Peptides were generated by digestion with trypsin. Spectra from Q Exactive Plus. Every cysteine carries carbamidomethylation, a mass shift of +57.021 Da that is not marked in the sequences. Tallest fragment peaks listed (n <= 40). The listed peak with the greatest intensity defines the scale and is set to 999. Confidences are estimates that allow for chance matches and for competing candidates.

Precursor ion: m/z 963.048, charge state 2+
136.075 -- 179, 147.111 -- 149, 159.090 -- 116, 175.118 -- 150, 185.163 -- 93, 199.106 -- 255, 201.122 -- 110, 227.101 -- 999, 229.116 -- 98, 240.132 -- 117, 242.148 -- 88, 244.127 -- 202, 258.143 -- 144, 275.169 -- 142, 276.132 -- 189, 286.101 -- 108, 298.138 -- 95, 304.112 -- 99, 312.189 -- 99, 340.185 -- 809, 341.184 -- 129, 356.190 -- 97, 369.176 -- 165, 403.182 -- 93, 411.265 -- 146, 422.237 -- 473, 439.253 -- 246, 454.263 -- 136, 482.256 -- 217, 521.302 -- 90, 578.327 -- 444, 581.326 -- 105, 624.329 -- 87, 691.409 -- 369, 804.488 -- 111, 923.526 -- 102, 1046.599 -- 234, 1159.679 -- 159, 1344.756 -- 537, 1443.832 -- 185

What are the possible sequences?
AAPELVGQLNQILGVFQK, probability 0.99

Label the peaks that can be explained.
y(1) (147.111), y(2) (275.169), y(3) (422.237), y(4) (521.302), y(5) (578.327), y(6) (691.409), y(7) (804.488), y(9) (1046.599), y(10) (1159.679), y(12) (1344.756), y(13) (1443.832), b(3) (240.132), b(4) (369.176), b(5) (482.256), b(6) (581.326), y(2)-NH3 (258.143), a(5) (454.263), PE-CO internal (199.106), PE internal (227.101), QL internal (242.148), FQ internal (276.132), APE internal (298.138), PEL internal (340.185), QLN internal (356.190), PELV internal (439.253), PELVGQ internal (624.329)

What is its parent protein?
Importin N-terminal domain-containing protein (PHATRDRAFT_21667, B7G3I0), residues 720 to 737.